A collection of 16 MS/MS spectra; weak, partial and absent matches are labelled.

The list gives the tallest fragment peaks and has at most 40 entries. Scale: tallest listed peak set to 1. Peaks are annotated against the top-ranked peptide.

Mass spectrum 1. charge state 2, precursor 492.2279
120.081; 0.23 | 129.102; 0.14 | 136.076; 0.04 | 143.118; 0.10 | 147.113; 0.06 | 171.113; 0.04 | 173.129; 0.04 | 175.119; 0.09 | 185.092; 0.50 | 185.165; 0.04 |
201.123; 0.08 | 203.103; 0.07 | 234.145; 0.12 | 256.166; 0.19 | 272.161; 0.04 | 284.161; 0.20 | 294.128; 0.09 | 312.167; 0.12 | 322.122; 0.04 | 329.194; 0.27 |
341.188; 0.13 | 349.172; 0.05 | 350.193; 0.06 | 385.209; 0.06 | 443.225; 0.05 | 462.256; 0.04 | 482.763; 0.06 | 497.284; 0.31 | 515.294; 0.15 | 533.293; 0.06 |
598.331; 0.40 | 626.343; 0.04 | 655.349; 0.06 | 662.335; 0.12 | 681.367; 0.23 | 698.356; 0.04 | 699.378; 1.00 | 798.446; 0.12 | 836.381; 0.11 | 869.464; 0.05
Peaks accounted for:
147.11,y1
234.15,y2
349.17,y3
462.26,y4
533.29,y5
662.34,y6
836.38,y7
322.12,b2
129.10,y1-H2O
294.13,a2
120.08,imm F
Peptide candidates:
1) FC[+71.0371]EALDSK (prob. 0.75)

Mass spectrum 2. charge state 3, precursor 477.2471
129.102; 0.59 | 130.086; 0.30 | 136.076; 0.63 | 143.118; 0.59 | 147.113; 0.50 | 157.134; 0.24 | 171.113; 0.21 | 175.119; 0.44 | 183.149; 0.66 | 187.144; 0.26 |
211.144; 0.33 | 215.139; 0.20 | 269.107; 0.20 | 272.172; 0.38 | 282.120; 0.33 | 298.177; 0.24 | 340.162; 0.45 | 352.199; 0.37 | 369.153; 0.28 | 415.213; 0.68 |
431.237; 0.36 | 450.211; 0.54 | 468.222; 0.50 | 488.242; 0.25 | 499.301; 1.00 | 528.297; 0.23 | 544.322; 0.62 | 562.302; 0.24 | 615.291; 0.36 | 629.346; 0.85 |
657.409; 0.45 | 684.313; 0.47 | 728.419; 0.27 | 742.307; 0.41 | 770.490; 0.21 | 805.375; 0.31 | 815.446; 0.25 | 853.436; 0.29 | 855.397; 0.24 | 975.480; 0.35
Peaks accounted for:
147.11,y1
415.21,y3
528.30,y4
629.35,y5
728.42,y6
815.45,y7
282.12,b2
369.15,b3
468.22,b4
615.29,b5
129.10,y1-H2O
130.09,y1-NH3
450.21,b4-H2O
684.31,b6-H2O
352.20,internal TIH
Peptide candidates:
1) [+57.0215]-SHSVFSVTIHMK (prob. 0.50)
2) SH[+57.0215]SVFSVTIHMK (prob. 0.25)

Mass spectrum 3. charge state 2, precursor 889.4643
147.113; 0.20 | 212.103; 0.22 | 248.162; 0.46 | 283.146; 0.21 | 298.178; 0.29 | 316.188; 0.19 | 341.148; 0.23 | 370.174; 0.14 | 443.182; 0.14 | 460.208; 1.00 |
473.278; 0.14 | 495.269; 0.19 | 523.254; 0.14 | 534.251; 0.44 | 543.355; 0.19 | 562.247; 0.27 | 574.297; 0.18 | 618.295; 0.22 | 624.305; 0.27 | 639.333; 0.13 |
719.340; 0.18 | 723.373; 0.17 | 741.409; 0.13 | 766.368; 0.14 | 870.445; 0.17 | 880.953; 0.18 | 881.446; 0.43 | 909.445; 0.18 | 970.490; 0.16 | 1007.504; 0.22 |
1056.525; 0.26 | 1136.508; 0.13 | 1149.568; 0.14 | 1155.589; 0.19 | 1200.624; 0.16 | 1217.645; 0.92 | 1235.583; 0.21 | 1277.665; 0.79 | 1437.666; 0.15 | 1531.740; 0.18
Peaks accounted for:
147.11,y1
543.36,y5
1277.67,y11
639.33,y11^2+
1136.51,b11
1235.58,b12
618.30,b12^2+
370.17,b5-H2O
880.95,p-NH3^2+
Peptide candidates:
1) TAASGIPYHSEVPVSLK + a sodium ion in place of a proton (+21.982 Da) (site open) (prob. 0.40)

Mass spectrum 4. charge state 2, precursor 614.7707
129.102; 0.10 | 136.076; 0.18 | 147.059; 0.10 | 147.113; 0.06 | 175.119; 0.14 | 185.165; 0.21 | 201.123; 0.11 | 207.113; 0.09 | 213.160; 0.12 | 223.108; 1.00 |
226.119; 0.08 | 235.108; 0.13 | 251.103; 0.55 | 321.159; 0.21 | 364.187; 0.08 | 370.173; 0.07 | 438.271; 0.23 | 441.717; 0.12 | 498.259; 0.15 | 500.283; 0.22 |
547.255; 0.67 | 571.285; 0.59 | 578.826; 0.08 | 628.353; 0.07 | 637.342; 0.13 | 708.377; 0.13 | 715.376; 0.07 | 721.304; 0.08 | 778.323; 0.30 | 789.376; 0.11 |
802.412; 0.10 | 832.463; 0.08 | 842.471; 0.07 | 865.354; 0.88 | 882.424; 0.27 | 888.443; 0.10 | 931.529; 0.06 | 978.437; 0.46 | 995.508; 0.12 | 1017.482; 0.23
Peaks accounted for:
147.11,y1
721.30,y5
778.32,y6
865.35,y7
978.44,y8
251.10,b2
364.19,b3
129.10,y1-H2O
223.11,a2
201.12,internal LS
136.08,imm Y
Peptide candidates:
1) SYLSGMPE[+57.0215]C[+57.0215]K (prob. 0.40)
2) SYLSGM[+57.0215]PEC[+57.0215]K (prob. 0.30)

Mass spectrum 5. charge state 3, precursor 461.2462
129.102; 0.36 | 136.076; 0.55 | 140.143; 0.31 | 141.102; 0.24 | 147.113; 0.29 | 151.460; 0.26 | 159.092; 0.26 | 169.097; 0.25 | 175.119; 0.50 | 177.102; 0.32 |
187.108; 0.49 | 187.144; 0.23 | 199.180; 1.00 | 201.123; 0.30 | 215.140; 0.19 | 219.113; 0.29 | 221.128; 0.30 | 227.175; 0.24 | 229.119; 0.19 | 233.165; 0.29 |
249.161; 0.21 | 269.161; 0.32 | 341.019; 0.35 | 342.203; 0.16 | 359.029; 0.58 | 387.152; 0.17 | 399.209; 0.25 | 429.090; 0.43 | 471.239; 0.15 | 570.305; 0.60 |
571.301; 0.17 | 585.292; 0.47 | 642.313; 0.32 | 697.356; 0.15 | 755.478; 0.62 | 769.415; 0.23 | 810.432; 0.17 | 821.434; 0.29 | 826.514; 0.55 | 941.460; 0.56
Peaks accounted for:
175.12,y1
399.21,y3
585.29,y4
769.42,y6
941.46,y7
471.24,y7^2+
227.18,b2
342.20,b3
199.18,a2
387.15,internal DVD[+57.0215]
159.09,imm W
Peptide candidates:
1) IIDVD[+57.0215]ALWSHR (prob. 0.90)
Molecular formula: C62H96N18O18 | Calculated mass: 1380.7150 Da | Protein: Uncharacterized protein KIAA1671 (KIAA1671, Q9BY89) | Protein's organism: Homo sapiens | Residues whose order the peaks leave open: A6-L7, S9-H10

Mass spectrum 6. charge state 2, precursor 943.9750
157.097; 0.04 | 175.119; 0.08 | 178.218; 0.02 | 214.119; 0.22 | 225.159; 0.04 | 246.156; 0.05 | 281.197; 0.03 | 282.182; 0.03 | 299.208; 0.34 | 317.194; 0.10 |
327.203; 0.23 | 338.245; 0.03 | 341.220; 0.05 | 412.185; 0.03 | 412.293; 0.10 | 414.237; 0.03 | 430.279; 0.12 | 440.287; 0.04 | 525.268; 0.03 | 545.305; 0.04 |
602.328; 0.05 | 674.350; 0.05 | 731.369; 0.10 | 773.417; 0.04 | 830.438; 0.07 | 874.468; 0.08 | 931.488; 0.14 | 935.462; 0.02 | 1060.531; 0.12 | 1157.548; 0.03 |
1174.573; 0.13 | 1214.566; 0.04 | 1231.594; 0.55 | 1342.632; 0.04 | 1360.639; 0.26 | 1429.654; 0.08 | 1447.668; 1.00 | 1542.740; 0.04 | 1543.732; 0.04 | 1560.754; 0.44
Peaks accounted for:
175.12,y1
246.16,y2
317.19,y3
430.28,y4
602.33,y5
731.37,y6
830.44,y7
931.49,y8
1060.53,y9
1174.57,y10
1231.59,y11
1360.64,y12
1447.67,y13
1560.75,y14
157.10,b2
214.12,b3
327.20,b4
440.29,b5
1157.55,y10-NH3
1214.57,y11-NH3
1342.63,y12-H2O
1429.65,y13-H2O
1542.74,y14-H2O
1543.73,y14-NH3
299.21,a4
412.29,a5
935.46,p-NH3^2+
Peptide candidates:
1) GVGIISEGNETVED[+57.0215]IAAR (prob. 0.65)
2) GVGIISEGNETVE[+57.0215]DIAAR (prob. 0.05)

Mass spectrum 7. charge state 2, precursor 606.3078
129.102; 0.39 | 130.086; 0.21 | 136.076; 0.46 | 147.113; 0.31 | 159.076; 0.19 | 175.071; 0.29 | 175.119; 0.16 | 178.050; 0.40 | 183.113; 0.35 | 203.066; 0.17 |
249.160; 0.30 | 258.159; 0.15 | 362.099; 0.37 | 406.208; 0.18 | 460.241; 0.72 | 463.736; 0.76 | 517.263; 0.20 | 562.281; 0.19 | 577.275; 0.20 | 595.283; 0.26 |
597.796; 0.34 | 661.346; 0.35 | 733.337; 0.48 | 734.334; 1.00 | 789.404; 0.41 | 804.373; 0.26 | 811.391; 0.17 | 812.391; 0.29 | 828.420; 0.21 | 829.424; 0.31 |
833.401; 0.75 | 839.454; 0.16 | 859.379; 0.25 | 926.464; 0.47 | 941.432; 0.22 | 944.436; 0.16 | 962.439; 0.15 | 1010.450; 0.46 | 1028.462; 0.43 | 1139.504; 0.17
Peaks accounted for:
175.12,y1
661.35,y5
789.40,y6
926.46,y7
463.74,y7^2+
258.16,a2
597.80,p-NH3^2+
Peptide candidates:
1) WVHQAC[+71.0371]LQR (prob. 0.70)

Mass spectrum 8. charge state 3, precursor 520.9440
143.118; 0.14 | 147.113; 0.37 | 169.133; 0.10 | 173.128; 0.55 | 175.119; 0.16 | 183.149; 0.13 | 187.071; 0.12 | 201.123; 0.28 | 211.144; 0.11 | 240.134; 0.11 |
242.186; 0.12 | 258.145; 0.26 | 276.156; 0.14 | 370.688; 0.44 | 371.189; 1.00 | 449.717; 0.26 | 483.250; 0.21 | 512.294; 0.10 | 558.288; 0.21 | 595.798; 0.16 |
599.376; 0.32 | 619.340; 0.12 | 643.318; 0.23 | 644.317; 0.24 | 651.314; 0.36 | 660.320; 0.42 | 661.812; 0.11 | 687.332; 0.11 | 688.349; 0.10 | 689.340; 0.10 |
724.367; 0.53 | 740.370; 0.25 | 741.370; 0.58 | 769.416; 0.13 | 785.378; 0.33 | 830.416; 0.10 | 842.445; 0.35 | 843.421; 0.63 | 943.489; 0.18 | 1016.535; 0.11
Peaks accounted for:
147.11,y1
276.16,y2
599.38,y5
1016.54,y8
595.80,y9^2+
660.32,y10^2+
724.37,y11^2+
483.25,y11^3+
242.19,b2
258.15,y2-H2O
651.31,y10-H2O^2+
Peptide candidates:
1) LKEC[+71.0371]C[+57.0215]EKPLLEK (prob. 0.90)
Molecular formula: C67H117N17O21S2 | Calculated mass: 1559.8051 Da | Protein: Albumin (ALB, P02768) | Protein's organism: Homo sapiens | Residues whose order the peaks leave open: C5-K7, P8-L10

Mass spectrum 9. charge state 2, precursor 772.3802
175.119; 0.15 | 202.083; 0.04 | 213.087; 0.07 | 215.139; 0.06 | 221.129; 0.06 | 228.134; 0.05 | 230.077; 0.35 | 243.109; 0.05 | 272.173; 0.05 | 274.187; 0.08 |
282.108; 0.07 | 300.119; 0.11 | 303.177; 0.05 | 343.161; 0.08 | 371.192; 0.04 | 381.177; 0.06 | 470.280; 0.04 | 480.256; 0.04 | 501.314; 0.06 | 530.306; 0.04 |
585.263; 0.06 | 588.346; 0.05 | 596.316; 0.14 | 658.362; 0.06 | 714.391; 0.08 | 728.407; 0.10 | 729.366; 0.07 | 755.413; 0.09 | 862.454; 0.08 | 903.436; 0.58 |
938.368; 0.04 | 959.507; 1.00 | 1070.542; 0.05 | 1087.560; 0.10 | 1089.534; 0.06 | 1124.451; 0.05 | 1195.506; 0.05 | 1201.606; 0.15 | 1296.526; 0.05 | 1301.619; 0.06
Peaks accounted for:
175.12,y1
274.19,y2
903.44,y7
1089.53,y9
1301.62,y11
215.14,a2
282.11,internal PDS-H2O
300.12,internal PDS
Peptide candidates:
1) ELPDSVPQEC[+71.0371]TVR (prob. 0.35)

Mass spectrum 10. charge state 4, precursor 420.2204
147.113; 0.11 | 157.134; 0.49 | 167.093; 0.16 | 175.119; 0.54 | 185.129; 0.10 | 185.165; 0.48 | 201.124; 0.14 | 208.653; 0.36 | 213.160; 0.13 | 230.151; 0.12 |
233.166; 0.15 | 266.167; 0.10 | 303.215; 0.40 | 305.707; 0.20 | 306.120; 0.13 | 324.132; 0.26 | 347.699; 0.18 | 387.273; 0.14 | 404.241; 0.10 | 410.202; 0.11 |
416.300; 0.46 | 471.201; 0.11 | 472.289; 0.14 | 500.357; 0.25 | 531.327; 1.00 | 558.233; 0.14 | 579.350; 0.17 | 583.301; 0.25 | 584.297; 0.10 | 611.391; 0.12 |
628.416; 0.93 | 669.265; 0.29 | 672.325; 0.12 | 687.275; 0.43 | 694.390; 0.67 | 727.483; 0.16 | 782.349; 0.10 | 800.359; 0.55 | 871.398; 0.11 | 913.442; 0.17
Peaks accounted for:
175.12,y1
303.22,y2
416.30,y3
208.65,y3^2+
531.33,y4
266.17,y4^2+
694.39,y5
347.70,y5^2+
404.24,y6^2+
185.13,b2
871.40,b7
157.13,a2
306.12,internal EH[+57.0215]-H2O
324.13,internal EH[+57.0215]
471.20,internal EH[+57.0215]F
558.23,internal H[+57.0215]FTD
Peptide candidates:
1) ALEH[+57.0215]FTDLYDIKR (prob. 0.25)
2) ALEHFTD[+57.0215]LYDIKR (prob. 0.20)
3) ALE[+57.0215]HFTDLYDIKR (prob. 0.15)
4) [+57.0215]-ALEHFTDLYDIKR (prob. 0.10)

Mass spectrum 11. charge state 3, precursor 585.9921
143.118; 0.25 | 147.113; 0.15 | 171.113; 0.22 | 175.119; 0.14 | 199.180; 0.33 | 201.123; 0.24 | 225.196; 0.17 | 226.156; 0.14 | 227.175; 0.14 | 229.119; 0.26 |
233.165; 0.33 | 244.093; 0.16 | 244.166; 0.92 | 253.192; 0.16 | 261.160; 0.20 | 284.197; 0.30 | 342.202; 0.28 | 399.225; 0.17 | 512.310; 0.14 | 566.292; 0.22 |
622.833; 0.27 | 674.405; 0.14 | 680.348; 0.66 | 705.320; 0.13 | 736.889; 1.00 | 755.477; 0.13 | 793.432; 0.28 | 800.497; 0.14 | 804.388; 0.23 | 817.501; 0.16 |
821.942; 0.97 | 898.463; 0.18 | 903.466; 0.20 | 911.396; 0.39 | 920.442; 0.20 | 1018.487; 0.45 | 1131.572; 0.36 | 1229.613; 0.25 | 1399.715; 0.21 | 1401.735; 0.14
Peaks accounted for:
147.11,y1
244.17,y2
903.47,y7
1018.49,y8
1131.57,y9
566.29,y9^2+
622.83,y10^2+
680.35,y11^2+
736.89,y12^2+
793.43,y13^2+
821.94,y14^2+
171.11,b2
284.20,b3
512.31,b5
226.16,y2-H2O
143.12,a2
199.18,internal IL-CO
201.12,internal LD-CO
227.18,internal IL
229.12,internal LD
342.20,internal ILD
399.23,internal GILD
Peptide candidates:
1) LGILDLLDEE[+14.0157]C[+57.0215]KVPK (prob. 0.35)
2) LGILDLLDE[+14.0157]EC[+57.0215]KVPK (prob. 0.35)
3) LGILDLLDEEC[+57.0215]K[+14.0157]VPK (prob. 0.15)
Protein: Unconventional myosin-Vb (MYO5B, Q9ULV0) | Protein's organism: Homo sapiens

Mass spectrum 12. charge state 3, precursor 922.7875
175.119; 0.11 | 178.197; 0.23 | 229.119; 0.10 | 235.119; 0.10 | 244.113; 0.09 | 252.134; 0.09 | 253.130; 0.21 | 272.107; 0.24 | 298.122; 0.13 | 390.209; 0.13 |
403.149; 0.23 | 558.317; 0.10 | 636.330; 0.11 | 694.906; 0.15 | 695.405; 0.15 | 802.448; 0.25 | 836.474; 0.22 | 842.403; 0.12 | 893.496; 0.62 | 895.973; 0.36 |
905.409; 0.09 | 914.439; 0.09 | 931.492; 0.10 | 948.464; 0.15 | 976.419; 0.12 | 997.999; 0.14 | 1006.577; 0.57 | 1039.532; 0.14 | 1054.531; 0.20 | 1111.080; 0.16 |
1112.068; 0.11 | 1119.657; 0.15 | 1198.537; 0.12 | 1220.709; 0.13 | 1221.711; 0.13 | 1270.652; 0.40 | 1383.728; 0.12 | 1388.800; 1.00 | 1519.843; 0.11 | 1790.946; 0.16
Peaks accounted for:
175.12,y1
390.21,y4
836.47,y8
893.50,y9
1006.58,y10
1119.66,y11
1220.71,y12
1388.80,y14
694.91,y14^2+
1519.84,y15
1790.95,y17
895.97,y17^2+
931.49,y18^2+
1039.53,y20^2+
976.42,b11
229.12,internal ID
244.11,internal PC[+71.0371]-CO
272.11,internal PC[+71.0371]
403.15,internal PC[+71.0371]M
695.41,y14^2+ iso1
1221.71,y12 iso1
Peptide candidates:
1) GASTDSGIDTAPC[+71.0371]MPATILGPVHLAGSR (prob. 0.40)

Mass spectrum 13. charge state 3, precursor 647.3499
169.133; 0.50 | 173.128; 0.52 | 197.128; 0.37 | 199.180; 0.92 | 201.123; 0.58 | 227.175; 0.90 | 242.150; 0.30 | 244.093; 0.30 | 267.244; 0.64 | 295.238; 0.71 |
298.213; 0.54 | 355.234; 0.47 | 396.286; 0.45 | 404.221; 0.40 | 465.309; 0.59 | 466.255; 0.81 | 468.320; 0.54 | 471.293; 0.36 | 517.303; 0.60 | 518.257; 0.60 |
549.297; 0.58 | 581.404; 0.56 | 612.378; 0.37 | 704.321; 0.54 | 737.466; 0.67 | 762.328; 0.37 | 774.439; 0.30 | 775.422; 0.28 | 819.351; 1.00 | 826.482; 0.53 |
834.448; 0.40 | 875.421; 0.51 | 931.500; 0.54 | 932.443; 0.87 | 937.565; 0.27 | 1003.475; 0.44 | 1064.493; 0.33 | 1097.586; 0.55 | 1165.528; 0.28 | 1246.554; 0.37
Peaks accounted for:
518.26,y5
704.32,y6
819.35,y7
932.44,y8
1003.48,y9
1246.55,y11
227.18,b2
298.21,b3
468.32,b5
581.40,b6
937.57,b9
199.18,a2
242.15,internal AIG
244.09,internal GDA
355.23,internal LAIG
Peptide candidates:
1) ILAIGLINEALDE[+57.0215]GDAQK (prob. 0.70)

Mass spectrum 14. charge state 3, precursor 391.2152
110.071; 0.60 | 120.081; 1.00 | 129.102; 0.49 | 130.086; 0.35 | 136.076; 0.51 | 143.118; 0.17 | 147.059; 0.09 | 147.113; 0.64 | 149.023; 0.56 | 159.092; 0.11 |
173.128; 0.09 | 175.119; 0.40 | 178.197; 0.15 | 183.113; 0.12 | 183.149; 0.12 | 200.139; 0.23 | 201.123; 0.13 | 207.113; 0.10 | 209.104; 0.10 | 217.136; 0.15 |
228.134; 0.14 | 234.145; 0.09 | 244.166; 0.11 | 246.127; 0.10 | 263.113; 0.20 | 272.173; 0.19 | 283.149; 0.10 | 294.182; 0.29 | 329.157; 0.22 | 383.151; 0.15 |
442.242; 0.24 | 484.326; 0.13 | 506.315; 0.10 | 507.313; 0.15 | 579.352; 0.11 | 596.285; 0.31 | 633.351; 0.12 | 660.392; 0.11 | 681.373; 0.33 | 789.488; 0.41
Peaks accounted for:
147.11,y1
294.18,y2
579.35,y5
789.49,y7
383.15,b3
129.10,y1-H2O
130.09,y1-NH3
147.06,a1
110.07,imm H
120.08,imm F
Peptide candidates:
1) C[+71.0371]AHPLATLFK (prob. 0.40)

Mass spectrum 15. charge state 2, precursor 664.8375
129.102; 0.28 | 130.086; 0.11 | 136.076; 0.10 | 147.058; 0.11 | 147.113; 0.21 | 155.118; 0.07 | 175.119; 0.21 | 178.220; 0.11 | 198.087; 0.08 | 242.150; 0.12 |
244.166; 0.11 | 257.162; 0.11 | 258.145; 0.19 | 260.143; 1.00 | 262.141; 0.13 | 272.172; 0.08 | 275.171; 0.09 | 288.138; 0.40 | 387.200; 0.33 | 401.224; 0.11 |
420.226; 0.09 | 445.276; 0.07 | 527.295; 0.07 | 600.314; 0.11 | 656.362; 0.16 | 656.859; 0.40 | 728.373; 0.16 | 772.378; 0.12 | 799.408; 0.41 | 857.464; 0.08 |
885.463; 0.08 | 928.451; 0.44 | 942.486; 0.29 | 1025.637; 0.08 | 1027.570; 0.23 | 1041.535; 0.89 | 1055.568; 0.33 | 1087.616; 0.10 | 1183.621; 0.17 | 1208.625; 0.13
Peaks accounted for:
175.12,y1
387.20,y3
600.31,y5
728.37,y6
799.41,y7
928.45,y8
1041.54,y9
288.14,b2
401.22,b3
942.49,b8
147.06,a1
260.14,a2
Peptide candidates:
1) C[+71.0371]ILEAQNVPDR (prob. 0.70)

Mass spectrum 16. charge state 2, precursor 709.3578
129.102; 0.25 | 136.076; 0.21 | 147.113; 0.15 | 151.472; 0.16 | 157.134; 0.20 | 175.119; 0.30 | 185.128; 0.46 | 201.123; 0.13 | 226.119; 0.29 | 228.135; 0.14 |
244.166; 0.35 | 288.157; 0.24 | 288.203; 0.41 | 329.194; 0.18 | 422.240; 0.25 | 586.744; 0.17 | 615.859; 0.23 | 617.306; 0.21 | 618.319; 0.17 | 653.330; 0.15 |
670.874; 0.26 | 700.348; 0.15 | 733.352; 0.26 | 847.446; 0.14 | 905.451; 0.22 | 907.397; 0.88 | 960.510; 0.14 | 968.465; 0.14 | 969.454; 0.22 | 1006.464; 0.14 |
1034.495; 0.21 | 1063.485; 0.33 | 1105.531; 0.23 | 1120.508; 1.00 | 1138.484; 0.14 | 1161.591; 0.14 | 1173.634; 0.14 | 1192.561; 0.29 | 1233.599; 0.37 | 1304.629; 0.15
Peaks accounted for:
175.12,y1
288.20,y2
618.32,y5
733.35,y6
907.40,y7
1006.46,y8
1063.49,y9
1120.51,y10
1233.60,y11
617.31,y11^2+
1304.63,y12
185.13,b2
157.13,a2
700.35,p-H2O^2+
228.14,internal LGG
Peptide candidates:
1) IALGGVC[+71.0371]DQSDIR (prob. 0.90)
Molecular formula: C58H100N18O21S | Calculated mass: 1416.7031 Da | Protein: Lon protease homolog 2, peroxisomal (LONP2, Q86WA8) | Protein's organism: Homo sapiens | Residues whose order the peaks leave open: Q9-D11

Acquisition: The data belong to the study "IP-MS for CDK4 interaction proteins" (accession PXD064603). organism=Homo sapiens. Recorded for this sample: strain: HEK-293T; material: cells; genotype: Flag-CDK4 overexpression; treatment: anti-Flag immunoprecipitation; time: 48 h after transfection; extract: Flag M2-agarose pull-down, SDS-PAGE. Cleaved with trypsin. Instrument: Orbitrap Fusion Lumos; fragmentation: HCD.